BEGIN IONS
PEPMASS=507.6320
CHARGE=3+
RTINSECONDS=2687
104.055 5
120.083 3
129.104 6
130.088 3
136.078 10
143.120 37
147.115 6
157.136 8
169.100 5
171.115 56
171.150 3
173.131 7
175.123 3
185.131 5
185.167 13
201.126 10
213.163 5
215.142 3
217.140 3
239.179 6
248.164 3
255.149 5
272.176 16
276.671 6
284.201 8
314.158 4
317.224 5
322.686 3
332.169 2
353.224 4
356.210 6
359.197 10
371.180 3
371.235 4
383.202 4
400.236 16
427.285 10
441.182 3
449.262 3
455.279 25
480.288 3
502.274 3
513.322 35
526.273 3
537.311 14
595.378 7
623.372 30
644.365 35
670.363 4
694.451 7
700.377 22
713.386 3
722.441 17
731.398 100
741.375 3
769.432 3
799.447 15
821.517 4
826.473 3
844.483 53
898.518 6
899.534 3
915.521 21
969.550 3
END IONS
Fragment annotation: 147.115 y1; 317.224 y3; 480.288 y4; 537.311 y5; 700.377 y6; 799.447 y7; 898.518 y8; 969.550 y9; 356.210 b4; 455.279 b5; 276.671 b6(2+); 623.372 b7; 722.441 b8; 821.517 b9; 129.104 y1-H2O; 130.088 y1-NH3; 427.285 a5; 595.378 a7; 694.451 a8; 441.182 internal YGYG; 136.078 imm. Y
Top hit: RAGAVPAVVYGYGIK [almost certain, 99%]
Modifications: none | Calculated monoisotopic mass: 1519.8511 Da | Mass error: +15.2 ppm | Matched intensity: 28% | Backbone bonds with an ion: 10 of 14 | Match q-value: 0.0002 | Protein: Large ribosomal subunit protein bL25 (ctc, A0A1D2L6R4) | Measured neutral mass: 1519.874 Da | Residues whose order the peaks leave open: R1-A4, G13-I14
Likely interfering peptide: VALSMIQPR (2+), giving 171.115 b2; 175.123 y1; 272.176 y2; 284.201 b3; 371.235 b4; 400.236 y3; 502.274 b5; 513.322 y4; 644.365 y5; 731.398 y6; 844.483 y7; 915.521 y8

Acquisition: The digesting enzyme was trypsin. Note that the data were acquired on Q Exactive HF-X with HCD fragmentation.